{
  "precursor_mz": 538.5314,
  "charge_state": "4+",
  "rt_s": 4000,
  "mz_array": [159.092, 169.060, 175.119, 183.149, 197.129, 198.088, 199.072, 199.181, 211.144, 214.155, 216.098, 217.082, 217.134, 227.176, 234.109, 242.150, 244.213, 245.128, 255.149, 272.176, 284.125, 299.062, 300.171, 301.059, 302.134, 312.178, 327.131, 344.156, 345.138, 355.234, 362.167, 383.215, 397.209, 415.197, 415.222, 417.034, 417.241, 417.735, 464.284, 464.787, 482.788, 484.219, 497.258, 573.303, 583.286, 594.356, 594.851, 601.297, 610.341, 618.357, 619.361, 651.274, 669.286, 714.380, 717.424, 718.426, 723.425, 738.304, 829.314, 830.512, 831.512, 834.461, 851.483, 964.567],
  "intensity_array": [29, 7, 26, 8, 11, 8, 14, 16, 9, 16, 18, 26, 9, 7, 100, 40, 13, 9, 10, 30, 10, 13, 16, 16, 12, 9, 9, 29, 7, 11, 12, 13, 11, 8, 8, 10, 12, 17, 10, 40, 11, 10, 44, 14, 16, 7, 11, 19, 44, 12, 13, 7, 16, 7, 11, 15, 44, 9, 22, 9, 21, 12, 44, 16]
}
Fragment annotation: y1 +R at 175.119, y2 +H at 312.178, y3 +A at 383.215, y4 +N at 497.258, y5 +L at 610.341, y6 +L at 723.425, y7 +Q at 851.483, y8 +I at 964.567, y8 2+ at 482.788, y7-NH3 at 834.461, y7-NH3 2+ at 417.735, y10-NH3 2+ at 594.851, b2-H2O at 169.060, b6-H2O at 669.286, b7-H2O at 829.314, internal-QII at 355.234
ID: EGENKEC[Carbamidomethyl]VQIIQLLNAHR
ID confidence: 0.99
PTMs: carbamidomethylation on C7 | Theoretical neutral mass: 2150.0902 Da | Share of listed intensity explained: 31% | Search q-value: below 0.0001 | Measured neutral mass: 2150.096 Da

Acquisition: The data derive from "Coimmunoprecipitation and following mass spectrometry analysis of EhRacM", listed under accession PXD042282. The sample under study is from Entamoeba histolytica HM-1:IMSS. The protease used was trypsin. Instrument used: Orbitrap Fusion Lumos.